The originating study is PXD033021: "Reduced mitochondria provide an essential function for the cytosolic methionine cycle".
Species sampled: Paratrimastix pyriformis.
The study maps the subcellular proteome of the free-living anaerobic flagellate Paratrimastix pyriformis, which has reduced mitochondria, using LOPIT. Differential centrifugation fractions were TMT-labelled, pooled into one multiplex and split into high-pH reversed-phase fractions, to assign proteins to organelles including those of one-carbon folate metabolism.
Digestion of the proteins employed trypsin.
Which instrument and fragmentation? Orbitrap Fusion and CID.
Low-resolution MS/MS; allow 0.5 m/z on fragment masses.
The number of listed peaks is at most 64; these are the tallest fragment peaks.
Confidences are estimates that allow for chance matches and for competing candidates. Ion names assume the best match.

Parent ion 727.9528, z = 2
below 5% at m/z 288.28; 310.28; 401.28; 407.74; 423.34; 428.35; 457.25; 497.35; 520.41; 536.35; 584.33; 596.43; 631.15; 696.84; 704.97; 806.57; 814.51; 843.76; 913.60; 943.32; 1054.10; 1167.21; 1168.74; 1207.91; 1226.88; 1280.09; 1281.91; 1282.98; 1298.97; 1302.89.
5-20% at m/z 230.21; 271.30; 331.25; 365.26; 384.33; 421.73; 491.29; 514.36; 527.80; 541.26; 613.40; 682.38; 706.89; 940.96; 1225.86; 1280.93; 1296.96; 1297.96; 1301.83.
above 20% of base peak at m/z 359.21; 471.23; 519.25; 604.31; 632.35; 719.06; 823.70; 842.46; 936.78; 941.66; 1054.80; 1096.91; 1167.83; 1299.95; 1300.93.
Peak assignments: 288.28 y2+; 401.28 y3+; 514.36 y4+; 823.70 y7+; 936.78 y8+; 1096.91 y9+; 359.21 b1+; 519.25 b2+; 632.35 b3+; 842.46 b5+; 941.66 b6+; 1054.80 b7+; 1167.83 b8+; 1280.93 b9+; 271.30 y2-NH3+; 384.33 y3-NH3+; 596.43 y5-NH3+; 806.57 y7-NH3+; 331.25 a1+; 491.29 a2+; 604.31 a3+; 814.51 a5+; 913.60 a6+; 719.06 precursor-H2O++; 520.41 b2+ isotope; 1168.74 b8+ isotope; 1281.91 b9+ isotope
Interpretation: (tmt)-EC(cam)LPLVLLIR
Estimated probability: 0.99
Mass error: +1.2 ppm
Backbone bonds with an ion: 8 of 9
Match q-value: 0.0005
From protein: 40S ribosomal protein S4 (PAPYR_1724, A0ABQ8UVP0)